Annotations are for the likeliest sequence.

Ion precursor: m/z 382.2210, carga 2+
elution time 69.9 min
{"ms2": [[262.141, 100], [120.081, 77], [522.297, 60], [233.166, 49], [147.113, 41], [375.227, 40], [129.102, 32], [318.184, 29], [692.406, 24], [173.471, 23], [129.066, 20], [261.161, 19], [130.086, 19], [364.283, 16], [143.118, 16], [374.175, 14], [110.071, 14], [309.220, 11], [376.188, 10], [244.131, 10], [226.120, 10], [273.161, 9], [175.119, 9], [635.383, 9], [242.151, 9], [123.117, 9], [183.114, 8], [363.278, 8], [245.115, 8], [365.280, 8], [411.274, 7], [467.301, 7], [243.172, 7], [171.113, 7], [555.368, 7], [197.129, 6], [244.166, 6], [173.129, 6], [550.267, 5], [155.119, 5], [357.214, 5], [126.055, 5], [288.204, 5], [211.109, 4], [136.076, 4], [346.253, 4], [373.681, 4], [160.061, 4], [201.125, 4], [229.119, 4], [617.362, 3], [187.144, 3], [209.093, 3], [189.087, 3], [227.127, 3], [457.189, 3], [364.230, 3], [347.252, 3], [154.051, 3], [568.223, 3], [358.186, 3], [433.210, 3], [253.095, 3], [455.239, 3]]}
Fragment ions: imm F (120.081); b2+ (129.066); y1-H2O+ (129.102); y1-NH3+ (130.086); GL-CO internal (143.118); y1+ (147.113); GL internal (171.113); ID-CO internal (201.125); ID internal (229.119); LF-CO internal (233.166); b3+ (242.151); y2-H2O+ (244.131); y2-NH3+ (245.115); LF internal (261.161); y2+ (262.141); GLF internal (318.184); y3-H2O+ (357.214); y3+ (375.227); FID internal (376.188); y4+ (522.297); y5-H2O+ (617.362); y5+ (635.383); y6+ (692.406)
Top candidate: AGLFIDK (near certain, 99%)
Mods: none | Monoisotopic mass: 762.4276 Da | Matched intensity: 70% | Cleavages seen: 6 of 6 | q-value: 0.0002 | Source protein: Cell surface hyaluronidase CEMIP2 (CEMIP2, Q9UHN6) | Taxon: Homo sapiens | Observed mass: 762.427 Da

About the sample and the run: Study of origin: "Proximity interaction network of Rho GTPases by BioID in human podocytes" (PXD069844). The sample material stems from Homo sapiens. Sample conditions: material: immortalized podocytes, streptavidin pulldown; treatment: BioID bait Cdc42; genotype: wild type. Digest: trypsin. MS used: Orbitrap Fusion.